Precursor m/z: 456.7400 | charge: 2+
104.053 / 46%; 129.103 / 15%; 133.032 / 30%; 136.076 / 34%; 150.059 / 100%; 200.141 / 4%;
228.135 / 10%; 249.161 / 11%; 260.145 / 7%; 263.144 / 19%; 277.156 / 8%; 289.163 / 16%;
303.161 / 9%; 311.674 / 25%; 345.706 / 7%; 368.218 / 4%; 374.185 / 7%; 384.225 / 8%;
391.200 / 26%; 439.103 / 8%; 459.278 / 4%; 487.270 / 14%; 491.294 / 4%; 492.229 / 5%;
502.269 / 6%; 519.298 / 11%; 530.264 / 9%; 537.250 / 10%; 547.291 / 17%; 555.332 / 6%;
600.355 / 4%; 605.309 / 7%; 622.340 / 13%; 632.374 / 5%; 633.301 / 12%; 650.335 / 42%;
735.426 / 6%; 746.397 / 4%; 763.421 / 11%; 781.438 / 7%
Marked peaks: 150.059 (y1) | 263.144 (y2) | 781.438 (y6) | 260.145 (b2) | 374.185 (b3) | 487.270 (b4) | 650.335 (b5) | 763.421 (b6) | 633.301 (b5-NH3) | 746.397 (b6-NH3) | 459.278 (a4) | 622.340 (a5) | 735.426 (a6) | 200.141 (NL-CO internal) | 228.135 (NL internal) | 249.161 (LY-CO internal) | 277.156 (LY internal) | 391.200 (NLY internal) | 519.298 (KNLY internal) | 104.053 (immonium M) | 136.076 (immonium Y)
Likeliest peptide: MKNLYIM (prob. 99%)
Monoisotopic mass: 911.4609 Da
Precursor mass error: +5.0 ppm
Matched intensity: 67%
Cleavages seen: 6 of 6
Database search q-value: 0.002
Measured neutral mass: 911.465 Da
Cleavage: one end was not made by the enzyme
Order not fixed by the main ion series: none

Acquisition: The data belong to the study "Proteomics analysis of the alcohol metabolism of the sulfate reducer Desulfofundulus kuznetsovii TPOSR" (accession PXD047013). Sample: Desulfofundulus sp. TPOSR. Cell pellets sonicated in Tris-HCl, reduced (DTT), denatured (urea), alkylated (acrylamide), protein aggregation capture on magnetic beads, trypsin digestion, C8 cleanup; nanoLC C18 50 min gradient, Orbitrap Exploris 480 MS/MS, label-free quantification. The sample: strain: TPOSR (DSM 110707); genome: GCF_011393055.1; material: cells; treatment: lactate (20 mM) as electron donor; time: mid-exponential phase. Protease for the digest: trypsin. Tandem mass spectra were obtained on Orbitrap Exploris 480 by means of HCD fragmentation.